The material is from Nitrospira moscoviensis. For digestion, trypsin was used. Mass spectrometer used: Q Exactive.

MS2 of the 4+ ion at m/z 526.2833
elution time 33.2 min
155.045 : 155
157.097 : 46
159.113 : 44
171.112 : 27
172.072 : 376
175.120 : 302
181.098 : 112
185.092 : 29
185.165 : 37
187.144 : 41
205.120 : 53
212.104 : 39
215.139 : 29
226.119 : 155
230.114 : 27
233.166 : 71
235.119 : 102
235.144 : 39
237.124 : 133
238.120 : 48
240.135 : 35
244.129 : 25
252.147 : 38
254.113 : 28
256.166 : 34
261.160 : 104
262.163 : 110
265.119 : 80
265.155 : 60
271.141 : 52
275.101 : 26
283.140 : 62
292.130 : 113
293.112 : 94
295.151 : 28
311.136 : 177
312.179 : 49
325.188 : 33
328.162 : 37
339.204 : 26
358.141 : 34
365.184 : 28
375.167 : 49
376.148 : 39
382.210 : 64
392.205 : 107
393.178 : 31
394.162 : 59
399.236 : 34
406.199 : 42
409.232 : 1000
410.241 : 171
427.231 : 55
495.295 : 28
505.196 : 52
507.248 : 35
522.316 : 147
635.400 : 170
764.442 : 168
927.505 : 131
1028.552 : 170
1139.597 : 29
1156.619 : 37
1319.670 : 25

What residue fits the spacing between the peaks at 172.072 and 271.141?
The separation is 99.069, consistent with valine (V) at residue mass 99.068.

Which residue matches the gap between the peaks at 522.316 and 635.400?
Gap: 113.084 | Match: leucine or isoleucine (L/I) | Residue mass: 113.084

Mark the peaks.
175.120 = y1 +R; 312.179 = y2 +H; 409.232 = y3 +P; 205.120 = y3 2+; 522.316 = y4 +I; 635.400 = y5 +L; 764.442 = y6 +E; 927.505 = y7 +Y; 1028.552 = y8 +T; 1156.619 = y9 +Q; 1319.670 = y10 +Y; 172.072 = b2 +GN; 271.141 = b3 +V; 328.162 = b4 +G; 427.231 = b5 +V; 295.151 = y2-NH3; 392.205 = y3-NH3; 1139.597 = y9-NH3; 155.045 = b2-NH3; 254.113 = b3-NH3; 311.136 = b4-NH3; 399.236 = a5; 157.097 = int(VG); 171.112 = int(IG); 212.104 = int(QT-H2O); 226.119 = int(GSV-H2O); 230.114 = int(QT); 235.119 = int(PH); 237.124 = int(TY-CO); 244.129 = int(GSV); 256.166 = int(VGV); 265.119 = int(TY); 275.101 = int(YE-H2O); 292.130 = int(YQ); 293.112 = int(YE); 375.167 = int(YQT-H2O); 393.178 = int(YQT); 394.162 = int(TYE); 406.199 = int(YEL); 507.248 = int(TYEL)

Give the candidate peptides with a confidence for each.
{"GNVGVIGSVYQTYELIPHR": "99%"}